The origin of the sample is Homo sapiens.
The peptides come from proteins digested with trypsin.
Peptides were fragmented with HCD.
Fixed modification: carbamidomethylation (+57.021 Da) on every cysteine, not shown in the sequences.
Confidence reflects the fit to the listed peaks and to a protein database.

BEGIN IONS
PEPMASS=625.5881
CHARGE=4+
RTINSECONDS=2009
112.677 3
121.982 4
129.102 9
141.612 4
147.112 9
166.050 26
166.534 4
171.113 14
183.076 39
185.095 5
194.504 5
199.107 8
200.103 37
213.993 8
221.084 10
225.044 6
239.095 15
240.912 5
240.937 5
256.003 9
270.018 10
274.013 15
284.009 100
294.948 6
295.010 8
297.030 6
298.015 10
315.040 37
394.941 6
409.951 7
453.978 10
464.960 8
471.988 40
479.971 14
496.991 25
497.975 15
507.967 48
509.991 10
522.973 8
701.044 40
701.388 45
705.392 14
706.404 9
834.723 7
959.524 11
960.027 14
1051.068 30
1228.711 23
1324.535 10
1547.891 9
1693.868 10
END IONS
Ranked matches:
  AQPTPSSSATQSKPTPVKPNYALK as its M+1 isotope - 60%
  none of these - 40%
Neutral mass: 2498.323 Da (M+1 peak)
Peaks accounted for:
mz,ion
129.102,y1-H2O
147.112,y1
183.076,b2-NH3
200.103,b2
701.044,y20(3+)
705.392,y6
1051.068,y20(2+)